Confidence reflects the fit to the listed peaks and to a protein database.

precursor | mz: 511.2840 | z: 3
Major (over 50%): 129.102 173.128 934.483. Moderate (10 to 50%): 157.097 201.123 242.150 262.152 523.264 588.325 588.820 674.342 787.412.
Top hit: GVSILQFLQHFSR - 0.99
Modifications: none | Monoisotopic mass: 1530.8307 Da | Precursor mass error: -0.3 ppm | Backbone bonds with an ion: 6 of 12 | Protein: Maestro heat-like repeat-containing protein family member 1 (NEZAVI_LOCUS267, A0A9P0DVK3) | Position in protein: 549-561 | Order taken from the database: G1-V2, S3-I4, L5-Q6, Q9-F11, S12-R13
Annotated peaks: a2 129.102 | b2 157.097 | internal-SI-CO 173.128 | internal-SI 201.123 | internal-LQ 242.150 | y2 262.152 | y8-NH3^2 523.264 | y9^2 588.325 | y5 674.342 | y6 787.412 | y7 934.483

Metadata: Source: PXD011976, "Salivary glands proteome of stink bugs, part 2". Sample organism: Nezara viridula. Sample details: material: salivary glands; sex and stage: mature female; extract: soluble protein extract, trypsin digest. Digestion protease: trypsin. For these measurements the instrument was Q Exactive Plus.